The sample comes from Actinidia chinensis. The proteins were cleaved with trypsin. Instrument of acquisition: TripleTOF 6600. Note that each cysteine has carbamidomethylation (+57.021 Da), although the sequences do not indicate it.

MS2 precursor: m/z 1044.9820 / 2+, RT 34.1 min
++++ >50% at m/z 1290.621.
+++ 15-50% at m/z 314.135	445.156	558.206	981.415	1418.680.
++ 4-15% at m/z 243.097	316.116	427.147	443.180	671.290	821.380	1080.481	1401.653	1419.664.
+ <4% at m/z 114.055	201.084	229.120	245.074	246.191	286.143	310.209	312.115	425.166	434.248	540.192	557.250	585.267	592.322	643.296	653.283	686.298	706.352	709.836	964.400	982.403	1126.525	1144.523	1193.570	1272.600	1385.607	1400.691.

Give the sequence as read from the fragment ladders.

The neutral mass calculated from the precursor m/z 1044.9820 and charge 2+ is 2087.949 Da.

The y series is read from the C-terminus and starts from water plus a proton (19.018):
y 434.248: +415.230 = a stretch of undetermined residues
y 592.322: +158.074 = a mass that would fit A + S, or G + T
y 706.352: +114.030 = N
y 821.380: +115.028 = D
y 981.415: +160.035 = C(+57.02)
y 1080.481: +99.066 = V
y 1193.570: +113.089 = L/I
y 1290.621: +97.051 = P
y 1418.680: +128.059 = Q
From the end of the y ladder to the whole peptide (MH+): 670.28 = a stretch of undetermined residues

In the b series, reading runs from the N-terminus and begins at a proton (1.007):
b1 114.055: +113.048 = A with the terminal +42.01
b2 243.097: +129.042 = E
b3 314.135: +71.038 = A
b4 443.180: +129.045 = E
b5 558.206: +115.026 = D
b6 671.290: +113.084 = L/I

From these steps alone: (ac)-AEAEDLQPLVCDN<158.074><415.230>. L is written for L/I.

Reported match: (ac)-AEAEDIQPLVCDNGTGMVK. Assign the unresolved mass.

Gap 158.074 -> GT (158.069)
Gap 415.230 -> GMVK (415.225)
Calculated mass 2087.950 Da; observed 2087.949 Da.

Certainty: 0.99
Annotation:
434.248	y4
592.322	y6
706.352	y7
821.380	y8
981.415	y9
1080.481	y10
1193.570	y11
1290.621	y12
1418.680	y13
709.836	y13++
114.055	b1
243.097	b2
314.135	b3
443.180	b4
558.206	b5
671.290	b6
964.400	y9-NH3
1272.600	y12-H2O
1401.653	y13-NH3
425.166	b4-H2O
540.192	b5-H2O
653.283	b6-H2O
286.143	a3
643.296	a6
229.120	internal DI
316.116	internal AED
445.156	internal EAED
585.267	internal PLVCD